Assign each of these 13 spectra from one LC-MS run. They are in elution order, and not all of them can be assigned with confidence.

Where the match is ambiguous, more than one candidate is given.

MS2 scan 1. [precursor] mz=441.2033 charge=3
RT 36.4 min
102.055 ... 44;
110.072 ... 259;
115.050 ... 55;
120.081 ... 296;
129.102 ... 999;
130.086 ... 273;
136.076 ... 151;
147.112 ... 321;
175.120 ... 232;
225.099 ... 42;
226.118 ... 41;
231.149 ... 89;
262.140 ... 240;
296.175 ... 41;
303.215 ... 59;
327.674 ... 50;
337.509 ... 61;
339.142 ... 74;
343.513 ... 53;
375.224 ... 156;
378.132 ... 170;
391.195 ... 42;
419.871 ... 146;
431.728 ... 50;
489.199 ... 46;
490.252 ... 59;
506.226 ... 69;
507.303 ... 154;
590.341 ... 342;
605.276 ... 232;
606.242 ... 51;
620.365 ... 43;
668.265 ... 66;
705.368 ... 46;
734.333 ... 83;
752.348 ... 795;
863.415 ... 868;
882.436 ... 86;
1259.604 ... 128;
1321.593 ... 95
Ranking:
1) GGDHSVDM(ox)GFKR, 0.80
Ions assigned:
175.120	y1
303.215	y2
507.303	y4
327.674	y5 2+
115.050	b2
668.265	b7
590.341	y5-CH4SO
705.368	y6-CH4SO
752.348	y6-NH3
419.871	precursor-CH4SO 3+
1321.593	precursor
110.072	imm(H)
120.081	imm(F)

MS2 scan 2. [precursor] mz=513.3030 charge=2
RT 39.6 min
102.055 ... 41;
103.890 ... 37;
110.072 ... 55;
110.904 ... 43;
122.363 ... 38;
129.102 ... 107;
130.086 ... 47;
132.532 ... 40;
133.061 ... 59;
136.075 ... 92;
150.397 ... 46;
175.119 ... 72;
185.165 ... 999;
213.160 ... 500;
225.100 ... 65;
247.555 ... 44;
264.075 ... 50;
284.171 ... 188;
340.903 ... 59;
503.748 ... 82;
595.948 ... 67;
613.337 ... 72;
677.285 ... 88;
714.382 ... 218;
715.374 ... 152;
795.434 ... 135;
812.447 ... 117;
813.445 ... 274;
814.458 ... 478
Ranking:
1) VIVTTLN(deam)HK, 0.95
Ions assigned:
284.171	y2
613.337	y5
714.382	y6
813.445	y7
213.160	b2
129.102	y1-H2O
130.086	y1-NH3
795.434	y7-H2O
185.165	a2
110.072	imm(H)

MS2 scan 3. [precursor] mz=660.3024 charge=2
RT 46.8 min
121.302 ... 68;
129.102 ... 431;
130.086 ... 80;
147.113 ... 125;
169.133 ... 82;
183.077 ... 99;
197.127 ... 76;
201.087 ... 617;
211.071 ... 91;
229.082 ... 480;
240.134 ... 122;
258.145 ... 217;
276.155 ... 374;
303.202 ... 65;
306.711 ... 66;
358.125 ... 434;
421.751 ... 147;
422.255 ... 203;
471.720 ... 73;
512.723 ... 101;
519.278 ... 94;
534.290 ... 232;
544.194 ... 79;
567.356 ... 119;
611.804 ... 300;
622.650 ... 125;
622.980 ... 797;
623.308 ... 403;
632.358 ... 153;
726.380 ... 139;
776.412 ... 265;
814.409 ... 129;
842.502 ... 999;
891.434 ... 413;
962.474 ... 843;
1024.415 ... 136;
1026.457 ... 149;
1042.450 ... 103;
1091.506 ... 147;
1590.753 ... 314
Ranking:
1) (ac)-DAEADLEGSSGVK, 0.80
Ions assigned:
147.113	y1
303.202	y3
534.290	y6
776.412	y8
891.434	y9
962.474	y10
1091.506	y11
229.082	b2
358.125	b3
544.194	b5
129.102	y1-H2O
130.086	y1-NH3
211.071	b2-H2O
201.087	a2

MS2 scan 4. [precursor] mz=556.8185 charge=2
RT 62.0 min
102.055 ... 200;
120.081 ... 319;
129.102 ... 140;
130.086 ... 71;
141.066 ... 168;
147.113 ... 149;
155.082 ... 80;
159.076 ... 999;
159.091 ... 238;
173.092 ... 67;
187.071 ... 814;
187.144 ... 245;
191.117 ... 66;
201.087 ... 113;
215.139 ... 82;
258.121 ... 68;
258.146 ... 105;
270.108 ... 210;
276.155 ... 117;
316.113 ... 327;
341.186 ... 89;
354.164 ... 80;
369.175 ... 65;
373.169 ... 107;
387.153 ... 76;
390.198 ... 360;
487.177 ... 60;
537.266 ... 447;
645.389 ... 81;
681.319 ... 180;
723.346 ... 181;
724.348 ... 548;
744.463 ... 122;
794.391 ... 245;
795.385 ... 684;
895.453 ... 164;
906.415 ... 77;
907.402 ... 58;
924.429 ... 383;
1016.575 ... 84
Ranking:
1) PGDVVTLLNGK, 0.85
Ions assigned:
147.113	y1
645.389	y6
744.463	y7
155.082	b2
270.108	b3
369.175	b4
129.102	y1-H2O
130.086	y1-NH3

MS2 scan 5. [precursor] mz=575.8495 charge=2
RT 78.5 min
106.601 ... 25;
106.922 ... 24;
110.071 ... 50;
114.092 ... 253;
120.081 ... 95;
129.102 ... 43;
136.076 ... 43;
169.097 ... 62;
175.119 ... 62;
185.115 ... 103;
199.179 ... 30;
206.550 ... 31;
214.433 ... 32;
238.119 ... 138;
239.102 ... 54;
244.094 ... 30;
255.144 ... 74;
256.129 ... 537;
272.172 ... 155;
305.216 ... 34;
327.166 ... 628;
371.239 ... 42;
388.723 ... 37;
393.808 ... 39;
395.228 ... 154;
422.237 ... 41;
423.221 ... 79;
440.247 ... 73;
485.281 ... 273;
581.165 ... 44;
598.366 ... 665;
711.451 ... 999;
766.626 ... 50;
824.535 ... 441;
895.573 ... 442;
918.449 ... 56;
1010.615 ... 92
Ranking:
1) (ac)-VNALLINVPR, 0.65
Ions assigned:
175.119	y1
272.172	y2
371.239	y3
485.281	y4
598.366	y5
711.451	y6
824.535	y7
895.573	y8
256.129	b2
327.166	b3
440.247	b4
255.144	y2-NH3
238.119	b2-H2O
239.102	b2-NH3
422.237	b4-H2O
423.221	b4-NH3
114.092	a1

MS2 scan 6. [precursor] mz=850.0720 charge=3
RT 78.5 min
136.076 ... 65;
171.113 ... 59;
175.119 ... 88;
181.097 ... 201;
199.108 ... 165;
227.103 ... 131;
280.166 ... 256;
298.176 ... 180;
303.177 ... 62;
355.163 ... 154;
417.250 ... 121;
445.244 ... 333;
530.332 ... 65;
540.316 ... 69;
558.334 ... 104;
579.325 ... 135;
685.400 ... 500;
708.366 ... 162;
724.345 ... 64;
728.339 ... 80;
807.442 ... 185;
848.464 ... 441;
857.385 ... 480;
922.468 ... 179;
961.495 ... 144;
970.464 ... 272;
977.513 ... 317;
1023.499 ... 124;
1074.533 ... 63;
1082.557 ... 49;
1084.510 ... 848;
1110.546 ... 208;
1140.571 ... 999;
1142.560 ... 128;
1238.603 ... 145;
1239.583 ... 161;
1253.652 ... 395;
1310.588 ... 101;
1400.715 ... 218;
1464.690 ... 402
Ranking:
1) C(pyrocam)RLDSLEINPEQSTDVEYLQR, 0.65
Ions assigned:
175.119	y1
303.177	y2
579.325	y4
708.366	y5
807.442	y6
922.468	y7
1023.499	y8
1110.546	y9
1238.603	y10
1464.690	y12
728.339	b6
857.385	b7
970.464	b8
1084.510	b9
1310.588	b11
724.345	y12-NH3 2+
199.108	int(PE-CO)
227.103	int(PE)
355.163	int(PEQ)
136.076	imm(Y)

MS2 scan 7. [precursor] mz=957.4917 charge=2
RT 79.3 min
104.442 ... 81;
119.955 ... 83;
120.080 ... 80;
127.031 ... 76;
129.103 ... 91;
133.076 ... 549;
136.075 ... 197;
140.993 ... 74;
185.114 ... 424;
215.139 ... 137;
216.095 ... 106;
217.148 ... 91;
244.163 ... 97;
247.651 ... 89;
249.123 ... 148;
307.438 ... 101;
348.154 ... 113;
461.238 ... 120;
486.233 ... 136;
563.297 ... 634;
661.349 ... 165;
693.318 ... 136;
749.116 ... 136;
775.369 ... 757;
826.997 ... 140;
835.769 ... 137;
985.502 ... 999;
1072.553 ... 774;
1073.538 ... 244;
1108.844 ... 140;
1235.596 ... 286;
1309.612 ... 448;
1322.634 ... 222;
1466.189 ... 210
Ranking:
1) LTYTLSYSPLPN(deam)GIMSR, 0.90
Ions assigned:
563.297	y5
775.369	y7
985.502	y9
1072.553	y10
1235.596	y11
1322.634	y12
215.139	b2
461.238	b4-H2O
661.349	b6-H2O
348.154	int(YSP)
136.075	imm(Y)

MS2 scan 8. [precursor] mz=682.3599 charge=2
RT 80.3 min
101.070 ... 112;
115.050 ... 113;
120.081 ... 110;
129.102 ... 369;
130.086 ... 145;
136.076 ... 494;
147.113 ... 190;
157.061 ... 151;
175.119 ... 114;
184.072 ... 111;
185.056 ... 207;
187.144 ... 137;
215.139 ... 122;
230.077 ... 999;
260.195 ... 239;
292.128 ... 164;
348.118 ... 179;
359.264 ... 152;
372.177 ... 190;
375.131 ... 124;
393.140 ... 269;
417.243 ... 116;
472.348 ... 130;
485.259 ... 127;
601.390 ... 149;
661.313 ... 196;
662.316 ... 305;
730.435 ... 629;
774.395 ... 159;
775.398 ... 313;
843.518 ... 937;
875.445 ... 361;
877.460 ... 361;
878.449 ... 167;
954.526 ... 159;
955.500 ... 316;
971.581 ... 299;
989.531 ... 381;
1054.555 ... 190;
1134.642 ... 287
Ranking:
1) NN(deam)YQIEELVLK, 0.75
2) N(deam)NYQIEELVLK, 0.25
The site of the modification is ambiguous.
Ions assigned for the leading candidate:
147.113	y1
260.195	y2
359.264	y3
472.348	y4
601.390	y5
730.435	y6
843.518	y7
971.581	y8
1134.642	y9
230.077	b2
393.140	b3
129.102	y1-H2O
130.086	y1-NH3
375.131	b3-H2O
292.128	int(YQ)
372.177	int(IEE)
485.259	int(IEEL)
101.070	imm(Q)
136.076	imm(Y)

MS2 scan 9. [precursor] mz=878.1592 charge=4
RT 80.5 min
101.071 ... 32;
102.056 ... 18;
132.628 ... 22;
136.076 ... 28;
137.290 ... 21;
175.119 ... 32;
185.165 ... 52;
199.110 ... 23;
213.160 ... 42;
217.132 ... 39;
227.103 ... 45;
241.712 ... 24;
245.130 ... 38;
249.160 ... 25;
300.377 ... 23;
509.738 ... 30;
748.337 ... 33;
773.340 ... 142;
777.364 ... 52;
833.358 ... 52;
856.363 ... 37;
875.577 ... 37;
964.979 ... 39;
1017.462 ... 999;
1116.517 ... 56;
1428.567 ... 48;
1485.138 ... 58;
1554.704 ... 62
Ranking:
1) LVELILHM(ox)DDDQDPELAAQC(cam)AVPFPDQEER, 0.60
Ions assigned:
175.119	y1
773.340	y6
1017.462	y8
1116.517	y9
213.160	b2
777.364	b13 2+
185.165	a2
199.110	int(PE-CO)
217.132	int(PF-CO)
227.103	int(PE)
245.130	int(PF)
101.071	imm(Q)
102.056	imm(E)

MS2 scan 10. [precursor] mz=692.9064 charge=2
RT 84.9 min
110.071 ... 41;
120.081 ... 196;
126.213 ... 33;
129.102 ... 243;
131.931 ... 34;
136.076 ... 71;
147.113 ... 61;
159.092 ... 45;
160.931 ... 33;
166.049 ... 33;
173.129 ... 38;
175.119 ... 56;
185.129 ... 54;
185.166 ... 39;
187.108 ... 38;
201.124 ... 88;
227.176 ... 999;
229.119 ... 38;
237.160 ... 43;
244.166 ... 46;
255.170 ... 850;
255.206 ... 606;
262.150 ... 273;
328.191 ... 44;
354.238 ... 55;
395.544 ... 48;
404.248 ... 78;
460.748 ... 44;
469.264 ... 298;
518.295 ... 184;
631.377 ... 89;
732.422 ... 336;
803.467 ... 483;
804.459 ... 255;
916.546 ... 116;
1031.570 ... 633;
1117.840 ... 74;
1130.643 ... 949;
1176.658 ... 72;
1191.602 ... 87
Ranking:
1) (ac)-LVVDIATLNTGVK, 0.75
Ions assigned:
147.113	y1
404.248	y4
518.295	y5
631.377	y6
732.422	y7
803.467	y8
916.546	y9
1031.570	y10
1130.643	y11
255.170	b2
354.238	b3
469.264	b4
129.102	y1-H2O
237.160	b2-H2O
227.176	a2
185.129	int(IA)
201.124	int(DI-CO)
229.119	int(DI)

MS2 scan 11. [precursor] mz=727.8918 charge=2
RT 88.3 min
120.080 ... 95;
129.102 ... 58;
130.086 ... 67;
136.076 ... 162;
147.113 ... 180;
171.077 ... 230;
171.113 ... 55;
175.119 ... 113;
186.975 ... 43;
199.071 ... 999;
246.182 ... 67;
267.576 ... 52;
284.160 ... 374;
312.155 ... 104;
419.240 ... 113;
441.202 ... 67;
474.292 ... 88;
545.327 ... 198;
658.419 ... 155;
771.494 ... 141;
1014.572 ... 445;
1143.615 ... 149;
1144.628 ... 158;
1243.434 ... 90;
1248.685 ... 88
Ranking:
1) (+26)-DGLEDQLLAEVVK, 0.85
Ions assigned:
147.113	y1
246.182	y2
474.292	y4
545.327	y5
658.419	y6
771.494	y7
1014.572	y9
1143.615	y10
199.071	b2
312.155	b3
441.202	b4
129.102	y1-H2O
130.086	y1-NH3
171.077	a2
284.160	a3
171.113	int(GL)
1144.628	y10 13C

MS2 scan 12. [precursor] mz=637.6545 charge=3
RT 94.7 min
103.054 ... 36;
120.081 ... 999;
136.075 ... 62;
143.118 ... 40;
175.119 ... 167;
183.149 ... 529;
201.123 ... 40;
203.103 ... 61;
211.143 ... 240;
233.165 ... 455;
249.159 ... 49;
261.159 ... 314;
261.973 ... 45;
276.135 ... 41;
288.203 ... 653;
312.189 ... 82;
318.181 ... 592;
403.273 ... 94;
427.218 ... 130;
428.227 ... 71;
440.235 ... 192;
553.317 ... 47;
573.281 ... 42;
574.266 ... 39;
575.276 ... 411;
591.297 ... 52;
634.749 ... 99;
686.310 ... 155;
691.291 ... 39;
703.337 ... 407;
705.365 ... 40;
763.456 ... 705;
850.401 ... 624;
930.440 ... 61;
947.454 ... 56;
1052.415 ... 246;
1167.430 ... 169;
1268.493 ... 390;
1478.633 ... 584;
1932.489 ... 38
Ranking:
1) QWLYLENIFQGDDIR selected as M+1, 0.99
Ions assigned:
175.119	y1
288.203	y2
575.276	y5
703.337	y6
850.401	y7
428.227	b3
591.297	b4
947.454	b7
686.310	y6-NH3
573.281	b4-H2O
574.266	b4-NH3
930.440	b7-NH3
233.165	int(IF-CO)
261.159	int(IF)
276.135	int(FQ)
120.081	imm(F)
136.075	imm(Y)

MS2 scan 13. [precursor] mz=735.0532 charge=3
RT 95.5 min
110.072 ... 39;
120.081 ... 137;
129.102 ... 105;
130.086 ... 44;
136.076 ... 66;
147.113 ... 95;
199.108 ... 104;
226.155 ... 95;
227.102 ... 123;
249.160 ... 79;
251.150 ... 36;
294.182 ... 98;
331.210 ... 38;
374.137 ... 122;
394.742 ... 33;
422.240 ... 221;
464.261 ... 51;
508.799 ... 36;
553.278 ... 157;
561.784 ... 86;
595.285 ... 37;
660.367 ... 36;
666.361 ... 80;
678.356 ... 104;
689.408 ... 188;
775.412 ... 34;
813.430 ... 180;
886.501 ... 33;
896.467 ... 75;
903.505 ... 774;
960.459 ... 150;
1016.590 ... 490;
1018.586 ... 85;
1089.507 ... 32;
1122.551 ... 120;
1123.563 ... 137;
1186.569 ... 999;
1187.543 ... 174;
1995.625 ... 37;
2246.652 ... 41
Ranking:
1) KPHLNVVDLPEM(ox)FLMGAFK selected as M+1, 0.99
Ions assigned:
147.113	y1
294.182	y2
422.240	y4
553.278	y5
666.361	y6
813.430	y7
960.459	y8
1089.507	y9
1186.569	y10
226.155	b2
689.408	b6
394.742	b7 2+
903.505	b8
1016.590	b9
508.799	b9 2+
129.102	y1-H2O
130.086	y1-NH3
896.467	y8-CH4SO
199.108	int(PE-CO)
227.102	int(PE)
251.150	int(HL)
374.137	int(PEM(ox))
464.261	int(HLNV)
110.072	imm(H)
120.081	imm(F)

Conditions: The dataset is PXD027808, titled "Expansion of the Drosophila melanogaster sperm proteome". Sample organism: Drosophila melanogaster. Sperm in LDS buffer with reducing agent, 1D SDS-PAGE, in-gel trypsin digestion; nano C18 EASY-spray column, 120 min acetonitrile gradient; Q Exactive, data-dependent Top 20 MS/MS. Enzymatic digestion was performed using trypsin. Instrument used: Q Exactive.